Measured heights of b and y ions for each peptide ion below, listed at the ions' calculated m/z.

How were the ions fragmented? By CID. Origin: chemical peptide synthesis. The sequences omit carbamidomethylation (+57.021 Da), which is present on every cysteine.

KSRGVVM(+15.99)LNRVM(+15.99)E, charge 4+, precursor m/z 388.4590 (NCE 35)
<pre>
[148.0604] 8 (y(1))
[176.7799] 1 (b(5)+++)
[209.8027] 1 (b(6)+++)
[215.1321] 1 (b(4)++)
[216.1343] 1 (b(2))
[258.8145] 2 (b(7)+++)
[264.6663] 1 (b(5)++)
[275.6363] 1 (y(4)++)
[295.0958] 5 (y(2))
[314.2005] 2 (b(6)++)
[334.5235] 6 (b(9)+++)
[387.7182] 1 (b(7)++)
[389.1998] 1 (y(6)++)
[394.1642] 1 (y(3))
[419.5800] 33 (b(11)+++)
[444.2602] 3 (b(8)++)
[445.9006] 1 (y(11)+++)
[468.5919] 100 (b(12)+++)
[474.9113] 1 (y(12)+++)
[501.2817] 1 (b(9)++)
[512.2517] 1 (y(8)++)
[528.3253] 1 (b(5))
[550.2654] 3 (y(4))
[561.7859] 1 (y(9)++)
[579.3322] 1 (b(10)++)
[590.2966] 1 (y(10)++)
[627.3937] 1 (b(6))
[628.8665] 1 (b(11)++)
[664.3083] 1 (y(5))
[668.3472] 1 (y(11)++)
[702.3842] 1 (b(12)++)
[774.4291] 1 (b(7))
[777.3923] 1 (y(6))
</pre>

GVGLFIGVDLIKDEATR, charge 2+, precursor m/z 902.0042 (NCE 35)
<pre>
[276.1666] 1 (y(2))
[327.2027] 2 (b(4))
[347.2037] 6 (y(3))
[473.2718] 1 (y(8)++)
[474.2711] 9 (b(5))
[476.2463] 20 (y(4))
[530.7853] 1 (y(9)++)
[580.3195] 1 (y(10)++)
[587.3552] 7 (b(6))
[591.2733] 15 (y(5))
[608.8303] 9 (y(11)++)
[644.3766] 3 (b(7))
[665.3723] 10 (y(12)++)
[719.3682] 26 (y(6))
[738.9065] 30 (y(13)++)
[743.4450] 4 (b(8))
[764.4245] 1 (b(15)++)
[795.4485] 8 (y(14)++)
[823.9592] 30 (y(15)++)
[832.4523] 16 (y(7))
[858.4720] 5 (b(9))
[873.4935] 2 (y(16)++)
[945.5364] 25 (y(8))
[971.5560] 4 (b(10))
[1060.5634] 43 (y(9))
[1084.6401] 4 (b(11))
[1159.6317] 17 (y(10))
[1212.7351] 1 (b(12))
[1216.6532] 100 (y(11))
[1327.7620] 13 (b(13))
[1329.7373] 37 (y(12))
[1456.8046] 4 (b(14))
[1476.8057] 16 (y(13))
[1527.8417] 1 (b(15))
[1589.8898] 1 (y(14))
[1628.8894] 1 (b(16))
[1646.9113] 1 (y(15))
</pre>

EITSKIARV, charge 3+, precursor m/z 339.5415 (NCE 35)
<pre>
[118.0863] 1 (y(1))
[173.1159] 1 (y(3)++)
[229.6579] 4 (y(4)++)
[243.1339] 1 (b(2))
[274.1874] 4 (y(2))
[280.1579] 1 (b(5)++)
[293.7054] 7 (y(5)++)
[337.2214] 4 (y(6)++)
[344.1816] 1 (b(3))
[345.2245] 100 (y(3))
[372.2185] 1 (b(7)++)
[387.7452] 36 (y(7)++)
[431.2137] 1 (b(4))
[444.2873] 1 (y(8)++)
[450.2691] 1 (b(8)++)
[458.3085] 19 (y(4))
[559.3086] 1 (b(5))
[586.4035] 1 (y(5))
[672.3926] 1 (b(6))
[673.4355] 1 (y(6))
[774.4832] 1 (y(7))
</pre>

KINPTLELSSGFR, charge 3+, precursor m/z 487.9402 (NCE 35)
<pre>
[175.1190] 4 (y(1))
[190.1080] 1 (y(3)++)
[227.1446] 1 (b(4)++)
[233.6241] 2 (y(4)++)
[242.1863] 2 (b(2))
[277.1401] 16 (y(5)++)
[277.6685] 16 (b(5)++)
[322.1874] 10 (y(2))
[333.6821] 27 (y(6)++)
[334.2105] 27 (b(6)++)
[356.2292] 16 (b(3))
[379.2088] 67 (y(3))
[398.2034] 4 (y(7)++)
[398.7318] 36 (b(7)++)
[453.2820] 3 (b(4))
[454.7455] 5 (y(8)++)
[455.2738] 75 (b(8)++)
[466.2408] 64 (y(4))
[498.7899] 23 (b(9)++)
[542.3058] 45 (b(10)++)
[553.2729] 100 (y(5))
[554.3297] 49 (b(5))
[570.8166] 10 (b(11)++)
[610.8171] 3 (y(11)++)
[644.3508] 2 (b(12)++)
[666.3569] 23 (y(6))
[667.3591] 29 (y(12)++)
[667.4138] 29 (b(6))
[795.3995] 7 (y(7))
[796.4564] 64 (b(7))
[908.4836] 2 (y(8))
[909.5404] 10 (b(8))
[996.5724] 1 (b(9))
[1009.5313] 1 (y(9))
</pre>

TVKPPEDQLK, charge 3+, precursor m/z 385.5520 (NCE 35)
<pre>
[147.1128] 1 (y(1))
[165.1128] 1 (b(3)++)
[201.1234] 8 (b(2))
[252.1448] 1 (y(4)++)
[260.1969] 1 (y(2))
[262.1656] 1 (b(5)++)
[326.6869] 2 (b(6)++)
[329.2183] 1 (b(3))
[365.1925] 1 (y(6)++)
[388.2554] 1 (y(3))
[413.7189] 3 (y(7)++)
[426.2711] 1 (b(4))
[448.2296] 1 (b(8)++)
[477.7664] 100 (y(8)++)
[503.2824] 3 (y(4))
[523.3239] 1 (b(5))
[527.3006] 12 (y(9)++)
[632.3250] 1 (y(5))
[652.3665] 1 (b(6))
[729.3777] 1 (y(6))
[767.3934] 1 (b(7))
[826.4305] 3 (y(7))
[895.4520] 1 (b(8))
</pre>